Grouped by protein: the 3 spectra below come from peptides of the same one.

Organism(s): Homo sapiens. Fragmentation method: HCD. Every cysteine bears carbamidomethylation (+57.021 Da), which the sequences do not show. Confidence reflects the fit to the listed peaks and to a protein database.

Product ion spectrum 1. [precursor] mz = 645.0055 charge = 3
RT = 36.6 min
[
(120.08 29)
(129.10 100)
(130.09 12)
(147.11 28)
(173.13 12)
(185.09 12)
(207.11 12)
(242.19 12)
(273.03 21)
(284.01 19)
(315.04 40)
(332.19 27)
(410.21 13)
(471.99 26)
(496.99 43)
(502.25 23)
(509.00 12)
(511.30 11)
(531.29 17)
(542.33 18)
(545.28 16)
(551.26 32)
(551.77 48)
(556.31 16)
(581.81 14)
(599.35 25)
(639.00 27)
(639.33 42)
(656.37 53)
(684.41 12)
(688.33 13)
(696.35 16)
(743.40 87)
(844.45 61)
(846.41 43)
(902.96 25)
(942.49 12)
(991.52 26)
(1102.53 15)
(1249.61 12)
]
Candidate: KLNEAKEEFTSGGPLGQK
Estimated probability: 99%
Assignments:
[
(120.08 29) (immonium F)
(129.10 100) (y1-H2O)
(130.09 12) (y1-NH3)
(147.11 28) (y1)
(173.13 12) (?)
(185.09 12) (?)
(207.11 12) (?)
(242.19 12) (b2)
(273.03 21) (?)
(284.01 19) (?)
(315.04 40) (?)
(332.19 27) (y3)
(410.21 13) (?)
(471.99 26) (?)
(496.99 43) (?)
(502.25 23) (?)
(509.00 12) (?)
(511.30 11) (?)
(531.29 17) (?)
(542.33 18) (y5)
(545.28 16) (b9^2)
(551.26 32) (?)
(551.77 48) (?)
(556.31 16) (b5)
(581.81 14) (?)
(599.35 25) (y6)
(639.00 27) (precursor-H2O^3)
(639.33 42) (precursor-H2O^3 M+1)
(656.37 53) (y7)
(684.41 12) (b6)
(688.33 13) (?)
(696.35 16) (b13^2)
(743.40 87) (y8)
(844.45 61) (y9)
(846.41 43) (y16^2)
(902.96 25) (y17^2)
(942.49 12) (b8)
(991.52 26) (y10)
(1102.53 15) (?)
(1249.61 12) (y12)
]

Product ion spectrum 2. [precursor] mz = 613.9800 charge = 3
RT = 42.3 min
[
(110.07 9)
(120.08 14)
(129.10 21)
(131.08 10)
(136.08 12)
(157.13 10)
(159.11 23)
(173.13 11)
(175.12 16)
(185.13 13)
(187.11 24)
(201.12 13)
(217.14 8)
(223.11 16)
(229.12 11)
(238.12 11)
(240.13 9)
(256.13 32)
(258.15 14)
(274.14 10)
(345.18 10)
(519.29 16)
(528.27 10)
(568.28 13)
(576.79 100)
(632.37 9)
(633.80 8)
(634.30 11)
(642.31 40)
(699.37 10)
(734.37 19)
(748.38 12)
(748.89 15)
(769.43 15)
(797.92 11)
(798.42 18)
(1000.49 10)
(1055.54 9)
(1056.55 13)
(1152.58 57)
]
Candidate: VSSVAIMPNGDHIVSASR
Estimated probability: 90%
Assignments:
[
(110.07 9) (immonium H)
(120.08 14) (?)
(129.10 21) (?)
(131.08 10) (?)
(136.08 12) (?)
(157.13 10) (int. AI-CO)
(159.11 23) (a2)
(173.13 11) (?)
(175.12 16) (y1)
(185.13 13) (int. AI)
(187.11 24) (b2)
(201.12 13) (?)
(217.14 8) (?)
(223.11 16) (?)
(229.12 11) (?)
(238.12 11) (?)
(240.13 9) (int. SVA-H2O)
(256.13 32) (b3-H2O)
(258.15 14) (int. SVA)
(274.14 10) (b3)
(345.18 10) (int. SSVA)
(519.29 16) (y5)
(528.27 10) (y10^2)
(568.28 13) (y11-NH3^2)
(576.79 100) (y11^2)
(632.37 9) (y6)
(633.80 8) (y12-NH3^2)
(634.30 11) (int. PNGDHI)
(642.31 40) (y12^2)
(699.37 10) (?)
(734.37 19) (y14^2)
(748.38 12) (?)
(748.89 15) (?)
(769.43 15) (y7)
(797.92 11) (?)
(798.42 18) (?)
(1000.49 10) (?)
(1055.54 9) (?)
(1056.55 13) (?)
(1152.58 57) (y11)
]

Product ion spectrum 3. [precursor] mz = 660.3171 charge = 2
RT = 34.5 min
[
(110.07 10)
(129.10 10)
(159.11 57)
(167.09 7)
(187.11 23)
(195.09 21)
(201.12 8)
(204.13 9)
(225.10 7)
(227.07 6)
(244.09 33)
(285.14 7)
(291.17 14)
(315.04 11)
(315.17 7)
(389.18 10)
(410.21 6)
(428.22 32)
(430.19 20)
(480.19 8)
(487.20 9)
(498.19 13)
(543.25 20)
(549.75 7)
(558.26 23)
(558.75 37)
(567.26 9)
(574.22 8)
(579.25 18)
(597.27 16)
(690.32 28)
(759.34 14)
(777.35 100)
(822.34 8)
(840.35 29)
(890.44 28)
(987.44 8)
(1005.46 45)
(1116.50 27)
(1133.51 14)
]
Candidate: SVQDISFDHSGK
Estimated probability: 99%
Assignments:
[
(110.07 10) (immonium H)
(129.10 10) (y1-H2O)
(159.11 57) (a2)
(167.09 7) (?)
(187.11 23) (b2)
(195.09 21) (?)
(201.12 8) (int. IS)
(204.13 9) (y2)
(225.10 7) (int. HS)
(227.07 6) (?)
(244.09 33) (int. QD)
(285.14 7) (?)
(291.17 14) (y3)
(315.04 11) (?)
(315.17 7) (b3)
(389.18 10) (y7^2)
(410.21 6) (y4-H2O)
(428.22 32) (y4)
(430.19 20) (b4)
(480.19 8) (?)
(487.20 9) (int. SFDH)
(498.19 13) (?)
(543.25 20) (y5)
(549.75 7) (b10-H2O^2)
(558.26 23) (y10-H2O^2)
(558.75 37) (b10^2)
(567.26 9) (y10^2)
(574.22 8) (?)
(579.25 18) (?)
(597.27 16) (?)
(690.32 28) (y6)
(759.34 14) (y7-H2O)
(777.35 100) (y7)
(822.34 8) (?)
(840.35 29) (?)
(890.44 28) (y8)
(987.44 8) (y9-H2O)
(1005.46 45) (y9)
(1116.50 27) (b10)
(1133.51 14) (y10)
]

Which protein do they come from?
Platelet-activating factor acetylhydrolase IB subunit beta (PAFAH1B1, P43034).

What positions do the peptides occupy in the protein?
KLNEAKEEFTSGGPLGQK (71-88), SVQDISFDHSGK (152-163), VSSVAIMPNGDHIVSASR (195-212).

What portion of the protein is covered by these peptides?
Covered: 48 of 410 residues = 12%.